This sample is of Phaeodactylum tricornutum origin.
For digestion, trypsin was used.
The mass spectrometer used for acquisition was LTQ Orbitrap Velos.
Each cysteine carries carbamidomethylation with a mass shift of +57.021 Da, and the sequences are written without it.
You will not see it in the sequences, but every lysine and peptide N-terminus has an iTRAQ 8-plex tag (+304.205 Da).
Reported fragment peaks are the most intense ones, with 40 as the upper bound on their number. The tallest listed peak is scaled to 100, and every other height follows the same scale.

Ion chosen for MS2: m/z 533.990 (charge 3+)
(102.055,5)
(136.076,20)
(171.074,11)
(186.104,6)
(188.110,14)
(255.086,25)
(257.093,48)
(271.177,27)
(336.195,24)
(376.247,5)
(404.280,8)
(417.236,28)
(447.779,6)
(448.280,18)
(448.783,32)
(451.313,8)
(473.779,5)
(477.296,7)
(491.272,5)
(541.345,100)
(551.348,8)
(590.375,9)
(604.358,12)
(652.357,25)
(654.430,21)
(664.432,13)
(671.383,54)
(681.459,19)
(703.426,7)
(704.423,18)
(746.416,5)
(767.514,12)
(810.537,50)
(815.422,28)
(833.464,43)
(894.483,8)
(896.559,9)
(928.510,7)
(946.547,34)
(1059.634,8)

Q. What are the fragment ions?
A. y5 541.35; y5++ 271.18; y6 +L 654.43; y7 +L 767.51; y8 +E 896.56; y8++ 448.78; b1 +A 376.25; b2 +T 477.30; b3 +L 590.38; b4 +N 704.42; b5 +E 833.46; b6 +L 946.55; b7 +L 1059.63; y11-NH3++ 604.36; imm E 102.06

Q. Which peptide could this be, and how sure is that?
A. ATLNELLPVVAR
Estimated confidence: probable

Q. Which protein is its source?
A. Exocyst complex component Sec3 C-terminal domain-containing protein (PHATRDRAFT_44465, B7FU75), residues 902 to 913.